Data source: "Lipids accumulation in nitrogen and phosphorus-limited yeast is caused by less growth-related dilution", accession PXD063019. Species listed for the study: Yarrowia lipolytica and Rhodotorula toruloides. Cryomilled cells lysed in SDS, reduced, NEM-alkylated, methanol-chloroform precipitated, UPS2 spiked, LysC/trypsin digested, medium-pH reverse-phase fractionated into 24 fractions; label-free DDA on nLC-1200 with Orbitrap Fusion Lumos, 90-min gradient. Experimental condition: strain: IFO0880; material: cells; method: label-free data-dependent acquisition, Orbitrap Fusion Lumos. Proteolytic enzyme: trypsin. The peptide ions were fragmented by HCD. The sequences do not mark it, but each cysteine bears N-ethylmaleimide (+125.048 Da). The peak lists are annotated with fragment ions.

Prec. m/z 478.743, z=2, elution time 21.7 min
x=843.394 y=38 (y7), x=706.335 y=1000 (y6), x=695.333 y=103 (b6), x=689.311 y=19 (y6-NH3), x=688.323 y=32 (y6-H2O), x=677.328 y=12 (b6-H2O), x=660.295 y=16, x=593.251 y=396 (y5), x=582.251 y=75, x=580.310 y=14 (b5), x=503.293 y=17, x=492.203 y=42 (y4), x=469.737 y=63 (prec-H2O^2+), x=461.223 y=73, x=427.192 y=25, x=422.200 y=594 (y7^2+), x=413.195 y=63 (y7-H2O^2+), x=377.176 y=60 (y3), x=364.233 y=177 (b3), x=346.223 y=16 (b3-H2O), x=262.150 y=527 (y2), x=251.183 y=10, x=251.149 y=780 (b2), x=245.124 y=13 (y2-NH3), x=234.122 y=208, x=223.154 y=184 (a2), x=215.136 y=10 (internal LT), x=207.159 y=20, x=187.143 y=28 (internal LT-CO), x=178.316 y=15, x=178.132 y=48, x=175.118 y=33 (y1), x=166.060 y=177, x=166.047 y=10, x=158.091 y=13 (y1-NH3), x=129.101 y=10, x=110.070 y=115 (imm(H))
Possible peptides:
1. LHLTDDSR, 0.99
Chemical formula: C39H65N13O15
Share of listed intensity explained: 86%
Bond coverage: 7 of 7
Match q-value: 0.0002
Observed mass: 955.471 Da
Residues whose order the peaks leave open: none